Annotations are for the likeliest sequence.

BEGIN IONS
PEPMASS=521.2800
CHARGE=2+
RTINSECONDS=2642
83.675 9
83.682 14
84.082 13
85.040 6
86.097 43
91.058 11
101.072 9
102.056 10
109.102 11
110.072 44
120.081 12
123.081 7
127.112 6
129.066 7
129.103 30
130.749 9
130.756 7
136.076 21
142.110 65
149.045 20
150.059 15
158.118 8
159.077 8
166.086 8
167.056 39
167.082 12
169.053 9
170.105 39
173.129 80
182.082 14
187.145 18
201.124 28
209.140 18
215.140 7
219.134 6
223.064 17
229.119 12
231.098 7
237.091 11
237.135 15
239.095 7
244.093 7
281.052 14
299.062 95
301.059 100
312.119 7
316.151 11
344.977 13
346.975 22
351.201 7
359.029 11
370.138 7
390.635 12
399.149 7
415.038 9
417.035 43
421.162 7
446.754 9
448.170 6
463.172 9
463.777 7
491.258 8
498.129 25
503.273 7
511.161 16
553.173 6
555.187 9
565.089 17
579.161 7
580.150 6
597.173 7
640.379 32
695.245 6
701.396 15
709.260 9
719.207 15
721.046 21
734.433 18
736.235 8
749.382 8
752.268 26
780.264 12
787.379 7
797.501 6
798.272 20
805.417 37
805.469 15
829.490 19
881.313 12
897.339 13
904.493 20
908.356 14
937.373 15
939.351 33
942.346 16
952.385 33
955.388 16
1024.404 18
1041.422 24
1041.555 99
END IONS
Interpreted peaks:
| m/z | ion |
|---|---|
| 150.059 | y(1)+ |
| 237.091 | y(2)+ |
| 904.493 | y(8)+ |
| 237.135 | b(2)+ |
| 734.433 | b(6)+ |
| 805.469 | b(7)+ |
| 446.754 | b(8)++ |
| 209.140 | a(2)+ |
| 1041.555 | parent+ |
| 86.097 | immonium L/I |
| 102.056 | immonium E |
| 110.072 | immonium H |
Top hit: HVIREVASM
Confidence: very likely
Bonds covered: 5 of 8
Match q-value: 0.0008
Source protein: 2-oxoisovalerate dehydrogenase subunit beta, mitochondrial (BCKDHB, P21953)
Species: Homo sapiens
Observed mass: 1040.545 Da

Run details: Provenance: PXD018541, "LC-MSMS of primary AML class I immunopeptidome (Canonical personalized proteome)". The analysed material came from Homo sapiens. Conditions of this sample: material: xenograft tumor from NSG mouse; clinical group: acute myeloid leukemia; extract: MHC class I peptides. The spectra come from peptides that were not subjected to protease digestion. Which instrument? Q Exactive HF.